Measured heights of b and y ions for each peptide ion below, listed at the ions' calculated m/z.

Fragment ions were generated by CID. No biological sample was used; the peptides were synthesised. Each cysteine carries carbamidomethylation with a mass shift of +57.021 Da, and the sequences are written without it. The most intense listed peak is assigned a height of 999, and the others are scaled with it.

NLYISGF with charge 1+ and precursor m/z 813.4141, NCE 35
310.140,50 y3+;
391.198,999 b3+;
423.224,210 y4+;
504.282,599 b4+;
586.287,270 y5+;
591.314,420 b5+;
648.335,360 b6+;
699.371,30 y6+

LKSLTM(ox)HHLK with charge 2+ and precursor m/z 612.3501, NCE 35
242.186,161 b2+;
260.197,64 y2+;
397.256,97 y3+;
442.302,97 b4+;
482.755,226 b8++;
491.761,580 y8++;
534.315,322 y4+;
539.297,612 b9++;
543.350,97 b5+;
555.808,290 y9++;
681.350,97 y5+;
782.398,258 y6+;
827.444,161 b7+;
895.482,193 y7+;
964.503,226 b8+;
982.514,999 y8+;
1077.587,129 b9+

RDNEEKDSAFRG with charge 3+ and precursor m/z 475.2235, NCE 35
225.627,30 y4++;
232.140,30 y2+;
272.135,150 b2+;
322.635,10 b5++;
326.656,30 y6++;
379.209,220 y3+;
386.178,90 b3+;
386.683,60 b6++;
390.704,270 y7++;
444.196,749 b7++;
450.246,340 y4+;
455.225,619 y8++;
487.712,100 b8++;
515.221,729 b4+;
519.746,20 y9++;
523.231,20 b9++;
537.278,669 y5+;
576.768,350 y10++;
634.281,70 y11++;
644.263,809 b5+;
652.305,999 y6+;
674.816,20 b11++;
772.358,120 b6+;
780.400,70 y7+

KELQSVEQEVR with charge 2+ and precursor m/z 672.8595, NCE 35
258.145,110 b2+;
274.187,470 y2+;
371.229,140 b3+;
403.230,60 y3+;
423.719,10 y7++;
471.748,10 b8++;
487.749,10 y8++;
499.287,60 b4+;
531.289,360 y4+;
544.291,20 y9++;
586.320,40 b5+;
608.812,60 y10++;
660.331,460 y5+;
685.388,60 b6+;
759.400,280 y6+;
814.430,130 b7+;
846.432,999 y7+;
942.489,30 b8+;
974.490,420 y8+;
1071.532,340 b9+;
1087.574,819 y9+;
1170.600,60 b10+;
1216.617,470 y10+

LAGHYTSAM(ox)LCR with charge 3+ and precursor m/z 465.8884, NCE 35
175.119,30 y1+;
185.128,50 b2+;
224.620,40 y3++;
242.150,60 b3+;
298.138,140 y4++;
322.164,30 b6++;
333.657,80 y5++;
335.150,130 y2+;
365.680,170 b7++;
377.173,30 y6++;
379.209,30 b4+;
401.198,100 b8++;
427.697,70 y7++;
448.234,460 y3+;
474.716,50 b9++;
509.228,30 y8++;
531.258,80 b10++;
542.272,60 b5+;
577.758,569 y9++;
595.269,999 y4+;
606.268,350 y10++;
611.273,60 b11++;
641.787,390 y11++;
643.320,50 b6+;
666.306,50 y5+;
730.352,180 b7+;
753.338,30 y6+;
801.389,100 b8+;
854.386,10 y7+;
948.424,10 b9+

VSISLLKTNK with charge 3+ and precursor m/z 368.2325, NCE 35
187.108,60 b2+;
362.203,90 y3+;
402.253,50 y7++;
458.795,579 y8++;
502.311,999 y9++